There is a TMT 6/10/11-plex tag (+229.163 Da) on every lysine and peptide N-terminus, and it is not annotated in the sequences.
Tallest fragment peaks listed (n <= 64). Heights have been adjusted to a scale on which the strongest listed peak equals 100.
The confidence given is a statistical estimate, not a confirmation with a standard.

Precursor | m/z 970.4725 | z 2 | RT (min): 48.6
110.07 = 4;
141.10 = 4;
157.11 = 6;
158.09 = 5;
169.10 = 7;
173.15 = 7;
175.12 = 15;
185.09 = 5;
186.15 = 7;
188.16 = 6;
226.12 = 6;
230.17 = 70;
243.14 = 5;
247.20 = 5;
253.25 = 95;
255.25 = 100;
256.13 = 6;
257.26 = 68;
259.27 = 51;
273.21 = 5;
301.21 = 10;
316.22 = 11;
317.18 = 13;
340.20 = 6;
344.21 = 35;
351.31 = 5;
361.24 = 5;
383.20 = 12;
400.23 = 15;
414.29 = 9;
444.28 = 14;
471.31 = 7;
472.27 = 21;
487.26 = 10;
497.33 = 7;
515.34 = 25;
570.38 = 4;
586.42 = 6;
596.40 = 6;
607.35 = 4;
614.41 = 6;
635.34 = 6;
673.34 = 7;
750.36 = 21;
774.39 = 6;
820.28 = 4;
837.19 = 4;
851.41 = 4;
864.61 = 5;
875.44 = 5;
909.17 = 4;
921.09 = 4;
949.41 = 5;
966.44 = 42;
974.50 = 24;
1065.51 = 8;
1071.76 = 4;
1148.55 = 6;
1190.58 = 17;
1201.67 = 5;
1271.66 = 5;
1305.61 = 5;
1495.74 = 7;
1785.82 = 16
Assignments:
y1: 175.12
y4: 400.23
y5: 487.26
y6: 673.34
y7: 774.39
y8: 875.44
y9: 974.50
y11: 1190.58
y12: 1305.61
b1: 344.21
b2: 472.27
b3: 635.34
b4: 750.36
b5: 851.41
b6: 966.44
b7: 1065.51
y1-H2O: 157.11
y1-NH3: 158.09
y4-NH3: 383.20
b6-NH3: 949.41
b8-H2O: 1148.55
a1: 316.22
a2: 444.28
a3: 607.35
internal PAG: 226.12
internal SPA: 256.13
tag ion: 230.17
Likeliest peptide: NQYDTDVTTWSPAGR, 0.99
PTMs: only the fixed ones
Chemical formula: C81[13C]4H127N22[15N]O29
Explained intensity: 42%
Bonds covered: 12 of 14
From protein: Proteasome subunit alpha type-6 (KIW84_060180, A0A9D4W288)
Location: 34-48
Taxon: Pisum sativum
Neutral mass: 1938.930 Da

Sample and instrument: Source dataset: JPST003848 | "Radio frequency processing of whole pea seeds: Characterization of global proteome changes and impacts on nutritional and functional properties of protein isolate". The sample was obtained from Lathyrus oleraceus subsp. oleraceus. Digestion was done with trypsin. What were the spectra measured on? Q Exactive.